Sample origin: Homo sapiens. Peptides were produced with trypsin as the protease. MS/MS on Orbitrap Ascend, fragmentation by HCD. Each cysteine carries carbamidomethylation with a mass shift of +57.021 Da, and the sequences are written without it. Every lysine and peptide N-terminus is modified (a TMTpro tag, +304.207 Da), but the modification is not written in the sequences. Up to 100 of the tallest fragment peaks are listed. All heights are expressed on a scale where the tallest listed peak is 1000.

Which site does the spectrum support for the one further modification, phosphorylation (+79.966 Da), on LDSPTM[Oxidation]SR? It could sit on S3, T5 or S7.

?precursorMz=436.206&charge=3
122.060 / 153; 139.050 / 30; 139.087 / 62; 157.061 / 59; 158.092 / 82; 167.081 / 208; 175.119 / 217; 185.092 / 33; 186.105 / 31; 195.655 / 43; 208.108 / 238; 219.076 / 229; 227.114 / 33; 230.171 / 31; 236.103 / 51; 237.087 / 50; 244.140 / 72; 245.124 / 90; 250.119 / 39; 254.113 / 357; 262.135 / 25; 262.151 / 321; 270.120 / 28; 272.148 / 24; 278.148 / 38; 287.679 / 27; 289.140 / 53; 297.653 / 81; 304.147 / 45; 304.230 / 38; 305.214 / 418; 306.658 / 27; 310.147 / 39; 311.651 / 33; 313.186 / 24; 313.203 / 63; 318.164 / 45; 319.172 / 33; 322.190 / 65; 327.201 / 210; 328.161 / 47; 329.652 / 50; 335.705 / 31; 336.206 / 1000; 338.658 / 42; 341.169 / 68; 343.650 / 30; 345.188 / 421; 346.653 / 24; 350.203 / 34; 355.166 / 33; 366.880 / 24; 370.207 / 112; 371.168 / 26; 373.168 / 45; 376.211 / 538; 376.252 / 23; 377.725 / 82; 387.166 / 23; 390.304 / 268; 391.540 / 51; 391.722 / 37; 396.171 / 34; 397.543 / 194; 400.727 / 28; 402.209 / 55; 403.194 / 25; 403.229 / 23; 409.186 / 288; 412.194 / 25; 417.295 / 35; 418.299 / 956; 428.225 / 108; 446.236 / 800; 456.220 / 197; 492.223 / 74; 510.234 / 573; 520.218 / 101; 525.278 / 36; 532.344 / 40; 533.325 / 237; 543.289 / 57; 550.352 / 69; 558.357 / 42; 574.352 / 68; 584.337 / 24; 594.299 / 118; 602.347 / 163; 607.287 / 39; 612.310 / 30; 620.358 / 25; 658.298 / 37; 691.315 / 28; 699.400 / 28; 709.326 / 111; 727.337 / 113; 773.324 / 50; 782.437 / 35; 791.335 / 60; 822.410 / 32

Site = S3; peptide = LDS[Phospho]PTM[Oxidation]SR. y5++ at 304.147, y4 at 510.234 and y5 at 607.287 will fit S3 but will not fit T5. Placement on S3 fits y2 at 262.151, y3 at 409.186 and y4 at 510.234; placement on S7 does not.

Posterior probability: 99%
Marked peaks: 158.092 y1-NH3, 175.119 y1, 244.140 y2-H2O, 245.124 y2-NH3, 262.151 y2, 272.148 y5-CH4SO++, 304.147 y5++, 305.214 cleaved tag, 338.658 y6-H3PO4++, 345.188 y3-CH4SO, 390.304 a1, 396.171 y7-H3PO4++, 409.186 y3, 418.299 b1, 446.236 y4-CH4SO, 492.223 y4-H2O, 510.234 y4, 533.325 b2, 543.289 y5-CH4SO, 602.347 b3-H3PO4, 607.287 y5, 699.400 b4-H3PO4, 791.335 y7-H3PO4